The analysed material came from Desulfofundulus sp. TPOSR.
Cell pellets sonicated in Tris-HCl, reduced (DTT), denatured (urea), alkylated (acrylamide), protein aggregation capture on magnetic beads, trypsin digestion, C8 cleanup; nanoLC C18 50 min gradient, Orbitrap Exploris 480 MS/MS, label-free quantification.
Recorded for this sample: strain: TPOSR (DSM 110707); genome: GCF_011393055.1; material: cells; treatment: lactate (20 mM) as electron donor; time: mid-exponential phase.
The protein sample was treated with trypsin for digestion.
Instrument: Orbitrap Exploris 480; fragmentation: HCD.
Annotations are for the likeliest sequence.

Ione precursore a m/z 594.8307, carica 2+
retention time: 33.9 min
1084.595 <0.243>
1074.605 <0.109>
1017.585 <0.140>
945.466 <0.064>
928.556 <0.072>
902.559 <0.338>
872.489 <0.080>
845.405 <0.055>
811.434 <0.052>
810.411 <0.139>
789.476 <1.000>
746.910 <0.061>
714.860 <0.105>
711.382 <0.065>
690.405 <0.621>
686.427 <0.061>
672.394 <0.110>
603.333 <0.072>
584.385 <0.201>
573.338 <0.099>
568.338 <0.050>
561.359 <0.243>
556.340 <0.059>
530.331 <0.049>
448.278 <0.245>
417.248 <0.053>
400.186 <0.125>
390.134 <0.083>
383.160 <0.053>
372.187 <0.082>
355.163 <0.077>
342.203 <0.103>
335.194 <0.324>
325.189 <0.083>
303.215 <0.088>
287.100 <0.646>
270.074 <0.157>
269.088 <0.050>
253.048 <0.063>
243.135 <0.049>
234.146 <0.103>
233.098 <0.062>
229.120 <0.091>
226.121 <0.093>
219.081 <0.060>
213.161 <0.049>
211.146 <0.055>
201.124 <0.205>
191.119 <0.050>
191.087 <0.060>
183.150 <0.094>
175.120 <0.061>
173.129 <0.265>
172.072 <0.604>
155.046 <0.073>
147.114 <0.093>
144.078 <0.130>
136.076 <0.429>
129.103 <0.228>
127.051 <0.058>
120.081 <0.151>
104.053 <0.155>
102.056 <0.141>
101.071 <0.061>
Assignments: {"102.056": "imm(E)", "129.103": "y1-H2O", "144.078": "a2", "147.114": "y1", "155.046": "b2-NH3", "172.072": "b2", "201.124": "int. DI-CO", "213.161": "int. IV", "229.120": "int. DI", "234.146": "y2", "243.135": "int. EI", "269.088": "b3-H2O", "270.074": "b3-NH3", "287.100": "b3", "335.194": "y3", "342.203": "int. IVE", "372.187": "a4", "383.160": "b4-NH3", "400.186": "b4", "448.278": "y4", "561.359": "y5", "672.394": "y6-H2O", "690.405": "y6", "789.476": "y7", "902.559": "y8", "1017.585": "y9", "1074.605": "y10"}
Matches:
- NGDIVEILTSK (confidence 0.99)
Monoisotopic mass: 1187.6398 Da
Share of listed intensity explained: 63%
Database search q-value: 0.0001
Neutral mass: 1187.647 Da